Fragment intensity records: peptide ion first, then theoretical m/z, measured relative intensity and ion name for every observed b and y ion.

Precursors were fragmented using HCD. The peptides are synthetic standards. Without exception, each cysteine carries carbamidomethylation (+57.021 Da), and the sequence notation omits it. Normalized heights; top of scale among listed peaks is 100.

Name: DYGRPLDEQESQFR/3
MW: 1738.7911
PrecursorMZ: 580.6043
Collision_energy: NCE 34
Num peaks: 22
175.119 35 y1
246.614 2 b4(2+)
279.098 17 b2
295.140 2 b5(2+)
322.187 21 y2
450.246 16 y3
473.717 3 b8(2+)
492.220 23 b4
537.278 82 y4
624.796 5 y10(2+)
666.321 77 y5
702.357 22 b6
702.847 3 y11(2+)
731.358 100 y12(2+)
794.379 25 y6
812.889 2 y13(2+)
817.384 41 b7
923.422 15 y7
946.427 18 b8
1038.449 11 y8
1074.485 9 b9
1248.585 11 y10

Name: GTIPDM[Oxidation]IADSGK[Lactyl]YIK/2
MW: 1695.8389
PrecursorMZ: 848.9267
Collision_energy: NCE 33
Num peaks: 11
147.113 87 y1
159.076 11 b2
260.197 50 y2
272.160 6 b3
423.260 7 y3
484.240 53 b5
713.350 24 y12(2+)
767.430 12 y6
882.457 100 y7
953.494 50 y8
1425.693 14 y12

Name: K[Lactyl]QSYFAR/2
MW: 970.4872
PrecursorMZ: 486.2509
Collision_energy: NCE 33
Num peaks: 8
175.119 36 y1
246.156 7 y2
329.182 14 b2
393.224 10 y3
416.214 5 b3
556.288 12 y4
643.320 100 y5
771.378 34 y6

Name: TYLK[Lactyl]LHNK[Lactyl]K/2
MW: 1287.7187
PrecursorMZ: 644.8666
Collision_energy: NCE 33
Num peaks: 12
147.113 45 y1
265.118 100 b2
347.229 17 y2
456.269 13 y6(2+)
461.272 36 y3
512.811 63 y7(2+)
578.318 20 b4
594.343 15 y8(2+)
598.331 65 y4
711.415 78 y5
911.531 78 y6
1024.615 97 y7

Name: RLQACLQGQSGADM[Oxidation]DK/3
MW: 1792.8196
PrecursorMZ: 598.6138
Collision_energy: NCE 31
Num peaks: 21
147.113 58 y1
235.148 8 b4(2+)
262.140 12 y2
270.192 17 b2
298.123 2 y5(2+)
370.150 11 y7(2+)
398.251 49 b3
409.175 20 y3
435.734 3 b7(2+)
464.245 12 b8(2+)
469.288 100 b4
524.202 30 y4
595.239 25 y5
652.261 88 y6
739.293 86 y7
867.351 11 y8
924.373 60 y9
927.483 47 b8
1052.431 14 y10
1142.573 4 b10
1165.515 3 y11

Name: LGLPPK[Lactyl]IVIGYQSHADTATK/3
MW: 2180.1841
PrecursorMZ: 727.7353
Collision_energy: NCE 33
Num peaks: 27
147.113 36 y1
171.113 17 b2
248.160 12 y2
284.197 7 b3
319.198 4 y3
372.188 14 y7(2+)
415.704 12 y8(2+)
420.245 21 y4
479.733 4 y9(2+)
535.272 8 y5
561.265 5 y10(2+)
589.775 6 y11(2+)
606.309 23 y6
646.318 8 y12(2+)
695.852 5 y13(2+)
743.368 18 y7
752.394 5 y14(2+)
830.400 26 y8
852.452 5 y15(2+)
900.978 21 y16(2+)
949.505 100 y17(2+)
958.459 9 y9
1121.522 7 y10
1178.544 29 y11
1291.628 22 y12
1390.696 17 y13
1503.780 8 y14

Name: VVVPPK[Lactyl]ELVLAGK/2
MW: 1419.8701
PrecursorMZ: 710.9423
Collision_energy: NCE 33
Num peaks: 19
147.113 5 y1
199.144 49 b2
204.134 7 y2
275.171 6 y3
298.213 4 b3
388.255 4 y4
395.265 1 b4
465.287 1 y8(2+)
487.324 1 y5
513.813 17 y9(2+)
517.318 1 b9(2+)
562.340 100 y10(2+)
600.408 2 y6
611.874 1 y11(2+)
729.451 3 y7
929.567 3 y8
1026.619 15 y9
1123.672 56 y10
1222.741 3 y11

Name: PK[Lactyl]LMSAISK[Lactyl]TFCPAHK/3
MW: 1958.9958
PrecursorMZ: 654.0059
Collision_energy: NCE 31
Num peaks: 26
147.113 56 y1
206.134 1 b3(2+)
226.634 1 y4(2+)
284.172 54 y2
298.176 63 b2
315.170 20 b5(2+)
355.209 13 y3
407.231 1 b7(2+)
411.260 66 b3
430.708 6 y7(2+)
450.747 7 b8(2+)
452.262 100 y4
542.301 34 b4
550.805 1 b9(2+)
601.328 6 b10(2+)
629.333 22 b5
700.370 85 b6
754.878 1 b12(2+)
775.379 1 y13(2+)
803.404 1 b13(2+)
813.454 44 b7
831.921 5 y14(2+)
900.486 13 b8
1100.602 1 b9
1201.650 3 b10
1418.710 1 y12

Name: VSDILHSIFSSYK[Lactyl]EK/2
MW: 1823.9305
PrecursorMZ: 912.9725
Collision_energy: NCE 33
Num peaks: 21
147.113 31 y1
187.108 8 b2
276.155 12 y2
302.135 57 b3
415.219 35 b4
476.271 42 y3
528.303 11 b5
639.335 15 y4
649.325 41 y10(2+)
665.362 28 b6
705.867 8 y11(2+)
726.367 17 y5
752.394 26 b7
813.399 37 y6
863.438 8 y14(2+)
865.478 12 b8
960.467 53 y7
1073.551 38 y8
1160.583 100 y9
1297.642 69 y10
1410.726 18 y11

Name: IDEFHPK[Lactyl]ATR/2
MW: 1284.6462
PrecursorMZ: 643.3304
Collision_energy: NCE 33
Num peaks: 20
175.119 10 y1
229.118 12 b2
276.167 2 y2
322.690 5 y5(2+)
347.204 3 y3
358.161 13 b3
391.219 14 y6(2+)
464.754 7 y7(2+)
505.229 2 b4
529.275 6 y8(2+)
547.320 4 y4
586.788 14 y9(2+)
642.288 10 b5
644.373 100 y5
781.432 25 y6
928.500 10 y7
1010.494 1 b8
1057.542 4 y8
1111.542 1 b9
1172.569 7 y9

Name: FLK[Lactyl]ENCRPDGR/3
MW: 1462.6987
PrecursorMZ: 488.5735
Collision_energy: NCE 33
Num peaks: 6
175.119 9 y1
232.140 100 y2
261.160 6 b2
300.664 3 y5(2+)
444.220 22 y4
461.276 6 b3

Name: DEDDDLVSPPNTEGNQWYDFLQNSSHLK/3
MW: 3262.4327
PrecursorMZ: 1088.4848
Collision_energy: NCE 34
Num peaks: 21
147.113 15 y1
245.077 29 b2
260.197 7 y2
360.104 24 b3
397.256 12 y3
475.131 20 b4
484.288 8 y4
571.320 15 y5
590.158 37 b5
685.363 18 y6
703.242 26 b6
802.310 5 b7
813.421 18 y7
890.426 8 y14(2+)
926.505 17 y8
1073.574 28 y9
1188.056 100 y20(2+)
1231.572 12 y21(2+)
1351.664 24 y11
1537.743 12 y12
1836.866 7 y15

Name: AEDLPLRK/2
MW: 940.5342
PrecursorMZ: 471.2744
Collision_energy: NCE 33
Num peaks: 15
147.113 8 y1
201.087 36 b2
257.179 8 y4(2+)
303.214 3 y2
313.721 5 y5(2+)
316.114 60 b3
371.235 3 y6(2+)
416.298 4 y3
429.198 1 b4
435.756 4 y7(2+)
513.351 100 y4
626.435 35 y5
741.462 55 y6
795.436 1 b7
870.504 5 y7